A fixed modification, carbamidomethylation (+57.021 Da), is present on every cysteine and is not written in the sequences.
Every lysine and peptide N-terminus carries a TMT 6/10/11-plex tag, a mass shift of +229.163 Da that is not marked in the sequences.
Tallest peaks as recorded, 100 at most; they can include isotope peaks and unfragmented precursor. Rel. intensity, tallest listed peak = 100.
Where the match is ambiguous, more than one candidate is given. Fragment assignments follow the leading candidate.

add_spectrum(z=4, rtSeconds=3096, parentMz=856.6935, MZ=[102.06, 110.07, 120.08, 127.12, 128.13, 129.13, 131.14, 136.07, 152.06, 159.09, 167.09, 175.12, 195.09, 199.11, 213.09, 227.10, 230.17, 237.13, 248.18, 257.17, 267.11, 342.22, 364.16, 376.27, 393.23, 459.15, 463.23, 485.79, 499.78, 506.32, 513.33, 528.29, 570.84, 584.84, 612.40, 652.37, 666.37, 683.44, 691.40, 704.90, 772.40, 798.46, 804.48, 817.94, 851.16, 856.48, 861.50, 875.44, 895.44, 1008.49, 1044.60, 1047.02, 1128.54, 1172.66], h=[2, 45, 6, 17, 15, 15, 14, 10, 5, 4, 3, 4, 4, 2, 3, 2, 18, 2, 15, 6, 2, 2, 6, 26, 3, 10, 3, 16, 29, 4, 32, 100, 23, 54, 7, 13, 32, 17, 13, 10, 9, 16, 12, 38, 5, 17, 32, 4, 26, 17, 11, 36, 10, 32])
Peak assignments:
y1+ +K: 376.27
y2+ +H: 513.33
y2++: 257.17
y3+ +V: 612.40
y4+ +A: 683.44
y4++: 342.22
y5+ +D: 798.46
y7+ +FV: 1044.60
y9+ +GA: 1172.66
y11++ +HV: 704.90
y13++ +PE: 817.94
y17++: 1047.02
y18++ +Y: 1128.54
b1+ +Y: 393.23
b2+ +I: 506.32
b4+ +AN: 691.40
b5+ +L: 804.48
b6+ +G: 861.50
b7++ +H: 499.78
b8++ +G: 528.29
b9++ +L: 584.84
b10++ +Y: 666.37
b12++ +PD: 772.40
b14++ +MD: 895.44
b16++ +PE: 1008.49
internal GH-CO: 167.09
internal GH: 195.09
internal PE-CO: 199.11
internal PD: 213.09
internal PE: 227.10
internal HV: 237.13
internal EH: 267.11
internal PEH: 364.16
internal PDMD: 459.15
internal PEHV: 463.23
imm(E): 102.06
imm(H): 110.07
imm(F): 120.08
intact tag: 230.17
reporter: 127.12
reporter: 128.13
reporter: 129.13
reporter: 131.14
Rank 1: YIANLGHGLYPDMDPEHVGAFVDAVHK
Certainty: confident
Modified residues: only the fixed ones | Theoretical neutral mass: 3422.7487 Da | Mass error: -1.1 ppm | From protein: Uroporphyrinogen decarboxylase (UROD, P06132) | Species: Homo sapiens | Measured neutral mass: 3422.745 Da | Order not fixed by the main ion series: A3-N4, P11-D12, M13-D14, P15-E16, H17-V18, G19-A20, F21-V22

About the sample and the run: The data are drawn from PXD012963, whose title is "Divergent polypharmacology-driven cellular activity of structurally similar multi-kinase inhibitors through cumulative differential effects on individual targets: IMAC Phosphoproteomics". The biological source of the sample is Homo sapiens. Sample details: strain: NCI-H1155; material: cells; health: lung cancer cell line; dose: 1 µM; time: 3 h; extract: IMAC phosphopeptide enrichment; tmt channels: DMSO vehicle, foretinib, cabozantinib (duplicates each). The proteins were cleaved with trypsin. Instrument used: Q Exactive.